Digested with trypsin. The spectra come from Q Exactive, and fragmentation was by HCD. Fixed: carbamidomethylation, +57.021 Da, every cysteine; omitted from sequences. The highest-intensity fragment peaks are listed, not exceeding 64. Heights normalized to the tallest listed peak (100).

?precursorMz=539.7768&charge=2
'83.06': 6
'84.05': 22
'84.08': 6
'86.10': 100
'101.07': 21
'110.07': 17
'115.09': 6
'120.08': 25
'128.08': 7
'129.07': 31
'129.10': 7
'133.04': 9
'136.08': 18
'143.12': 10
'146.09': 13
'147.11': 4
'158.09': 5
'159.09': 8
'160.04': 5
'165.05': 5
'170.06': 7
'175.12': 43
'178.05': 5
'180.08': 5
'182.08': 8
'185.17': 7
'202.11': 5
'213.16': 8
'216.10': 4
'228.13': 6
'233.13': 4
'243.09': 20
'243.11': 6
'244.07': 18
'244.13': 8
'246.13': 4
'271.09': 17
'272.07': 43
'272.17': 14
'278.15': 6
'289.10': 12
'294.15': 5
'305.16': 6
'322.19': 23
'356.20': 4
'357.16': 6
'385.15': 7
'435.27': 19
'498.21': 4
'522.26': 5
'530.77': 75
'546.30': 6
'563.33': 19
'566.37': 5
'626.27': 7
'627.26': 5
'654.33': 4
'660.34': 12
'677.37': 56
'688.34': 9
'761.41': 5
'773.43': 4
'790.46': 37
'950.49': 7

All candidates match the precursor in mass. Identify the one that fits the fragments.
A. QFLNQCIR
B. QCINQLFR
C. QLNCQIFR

Option: B; peptide: QCINQLFR. Count the b and y ions that match: 2 for A, 8 for B and 6 for C.

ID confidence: 99%
Assigned peaks: 84.05 is Q-NH3 immonium | 86.10 is L/I immonium | 101.07 is a1+ | 120.08 is F immonium | 133.04 is C(cam) immonium | 158.09 is y1-NH3+ | 175.12 is y1+ | 228.13 is internal-IN | 243.11 is internal-NQ | 271.09 is b2-H2O+ | 272.07 is b2-NH3+ | 289.10 is b2+ | 305.16 is y2-NH3+ | 322.19 is y2+ | 385.15 is b3-NH3+ | 435.27 is y3+ | 498.21 is b4-H2O+ | 530.77 is parent-H2O++ | 546.30 is y4-NH3+ | 563.33 is y4+ | 626.27 is b5-H2O+ | 627.26 is b5-NH3+ | 660.34 is y5-NH3+ | 677.37 is y5+ | 773.43 is y6-NH3+ | 790.46 is y6+ | 950.49 is y7+